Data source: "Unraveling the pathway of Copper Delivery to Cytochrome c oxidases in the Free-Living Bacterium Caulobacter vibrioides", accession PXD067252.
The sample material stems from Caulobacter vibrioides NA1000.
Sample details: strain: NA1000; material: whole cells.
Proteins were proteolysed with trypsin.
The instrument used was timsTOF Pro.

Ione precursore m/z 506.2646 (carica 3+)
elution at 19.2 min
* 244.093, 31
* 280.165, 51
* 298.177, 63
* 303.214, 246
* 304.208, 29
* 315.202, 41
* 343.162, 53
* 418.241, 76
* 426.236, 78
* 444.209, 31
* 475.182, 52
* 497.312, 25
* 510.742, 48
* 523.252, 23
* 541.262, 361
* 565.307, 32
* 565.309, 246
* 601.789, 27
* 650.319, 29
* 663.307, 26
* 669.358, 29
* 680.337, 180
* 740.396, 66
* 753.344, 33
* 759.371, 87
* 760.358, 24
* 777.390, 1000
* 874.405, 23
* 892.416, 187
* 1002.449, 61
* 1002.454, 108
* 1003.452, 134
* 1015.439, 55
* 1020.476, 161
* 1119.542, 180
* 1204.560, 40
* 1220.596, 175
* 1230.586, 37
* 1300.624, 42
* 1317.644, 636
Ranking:
1. AKPTVQDPDFDKR (prob. 99%)
Monoisotopic mass: 1515.7682 Da
Error: +2.5 ppm
Matched intensity: 88%
Protein match: Uncharacterized protein (CCNA_00375, A0A0H3C6P2)
Species: Caulobacter vibrioides
Residues whose order the peaks leave open: A1-K2, K12-R13
Fragment assignments:
* 244.093 = internal-QD
* 280.165 = b_3-NH3
* 298.177 = internal-PTV
* 303.214 = y_2
* 343.162 = internal-VQD
* 418.241 = y_3
* 426.236 = internal-PTVQ
* 444.209 = internal-TVQD
* 475.182 = internal-DPDF
* 497.312 = b_5
* 510.742 = y_8 2+
* 541.262 = internal-PTVQD
* 565.309 = y_4
* 601.789 = y_10-H2O 2+
* 650.319 = y_11-H2O 2+
* 663.307 = y_5-NH3
* 680.337 = y_5
* 740.396 = b_7
* 760.358 = y_6-NH3
* 777.390 = y_6
* 874.405 = y_7-H2O
* 892.416 = y_7
* 1003.452 = y_8-NH3
* 1020.476 = y_8
* 1119.542 = y_9
* 1220.596 = y_10
* 1300.624 = y_11-NH3
* 1317.644 = y_11